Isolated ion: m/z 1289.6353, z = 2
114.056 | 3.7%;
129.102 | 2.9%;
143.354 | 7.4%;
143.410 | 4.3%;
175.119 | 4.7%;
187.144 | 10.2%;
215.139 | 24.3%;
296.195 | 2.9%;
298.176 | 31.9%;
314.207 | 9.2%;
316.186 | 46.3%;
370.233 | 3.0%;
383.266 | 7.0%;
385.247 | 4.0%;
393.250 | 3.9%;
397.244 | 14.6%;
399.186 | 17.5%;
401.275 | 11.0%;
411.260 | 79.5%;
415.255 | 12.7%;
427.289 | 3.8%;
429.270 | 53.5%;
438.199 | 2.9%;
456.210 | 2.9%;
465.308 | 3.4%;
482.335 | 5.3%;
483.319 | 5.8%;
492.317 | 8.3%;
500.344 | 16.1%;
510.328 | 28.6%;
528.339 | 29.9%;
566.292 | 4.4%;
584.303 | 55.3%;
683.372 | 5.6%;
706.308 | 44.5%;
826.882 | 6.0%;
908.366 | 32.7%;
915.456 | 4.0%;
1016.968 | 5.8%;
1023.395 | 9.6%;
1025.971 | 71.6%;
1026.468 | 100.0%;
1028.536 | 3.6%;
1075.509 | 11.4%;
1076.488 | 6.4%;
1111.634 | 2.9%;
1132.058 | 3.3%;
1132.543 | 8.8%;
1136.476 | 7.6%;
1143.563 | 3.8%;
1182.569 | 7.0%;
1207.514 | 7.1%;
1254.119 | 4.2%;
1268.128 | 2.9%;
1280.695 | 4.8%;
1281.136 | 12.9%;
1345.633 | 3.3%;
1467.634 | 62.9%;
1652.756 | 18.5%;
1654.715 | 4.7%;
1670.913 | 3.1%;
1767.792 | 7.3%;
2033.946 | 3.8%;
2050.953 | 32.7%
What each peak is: 175.119: y_1; 706.308: y_5; 908.366: y_7; 1023.395: y_8; 1136.476: y_9; 1207.514: y_10; 1467.634: y_12; 1652.756: y_14; 826.882: y_14²⁺; 1767.792: y_15; 1025.971: y_18²⁺; 1075.509: y_19²⁺; 1182.569: y_21²⁺; 215.139: b_2; 316.186: b_3; 429.270: b_4; 528.339: b_5; 1111.634: b_11; 1670.913: b_16; 1016.968: y_18-H2O²⁺; 298.176: b_3-H2O; 411.260: b_4-H2O; 510.328: b_5-H2O; 187.144: a_2; 401.275: a_4; 500.344: a_5; 296.195: internal-TLV-H2O; 314.207: internal-TLV; 397.244: internal-LVPS; 399.186: internal-PSVD; 427.289: internal-LTLV; 456.210: internal-PSVDG; 584.303: internal-PSVDGK; 1026.468: y_18²⁺+i
Match: TLTLVPSVDGKPYALDSDGNC[Propionamide]WR
Conf.: 70%
Close rivals: another sequence or form [30%]
Precursor neutral mass: 2577.256 Da

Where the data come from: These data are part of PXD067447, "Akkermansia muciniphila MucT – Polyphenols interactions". Sample organism: Akkermansia muciniphila ATCC BAA-835. The sample: strain: MucT (ATCC BAA-835); material: cells; medium: basal medium; treatment: vehicle control; time: 21 h. Digestion of the proteins employed trypsin. The spectra come from Orbitrap Exploris 480, and fragmentation was by HCD.